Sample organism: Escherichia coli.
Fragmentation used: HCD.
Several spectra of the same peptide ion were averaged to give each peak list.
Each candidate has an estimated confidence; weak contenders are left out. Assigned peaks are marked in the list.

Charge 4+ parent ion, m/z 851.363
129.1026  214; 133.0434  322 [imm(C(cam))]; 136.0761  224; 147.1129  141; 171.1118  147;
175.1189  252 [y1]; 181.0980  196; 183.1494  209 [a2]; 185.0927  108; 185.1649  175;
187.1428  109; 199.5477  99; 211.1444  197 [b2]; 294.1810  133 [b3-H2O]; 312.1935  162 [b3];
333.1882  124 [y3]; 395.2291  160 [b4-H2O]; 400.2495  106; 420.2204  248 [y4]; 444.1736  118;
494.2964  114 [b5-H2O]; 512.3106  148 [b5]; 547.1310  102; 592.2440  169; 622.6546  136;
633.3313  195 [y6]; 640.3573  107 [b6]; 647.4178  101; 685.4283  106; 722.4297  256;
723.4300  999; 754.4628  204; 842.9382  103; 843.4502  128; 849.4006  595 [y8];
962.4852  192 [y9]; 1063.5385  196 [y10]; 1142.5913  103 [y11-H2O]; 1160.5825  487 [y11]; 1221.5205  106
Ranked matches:
1. PLTTVQNTNDC(+57.02)C(+57.02)C(+57.02)DGAC(+57.02)SSTPTLSENVSGTR - 90%
Mods: carbamidomethylation on C11, carbamidomethylation on C12, carbamidomethylation on C13 and carbamidomethylation on C17 | Chemical formula: C131H216N42O56S4 | Bonds covered: 12 of 30 | Order taken from the database: P1-L2, T4-V5, N7-T20, S24-E25, N26-V27, G29-T30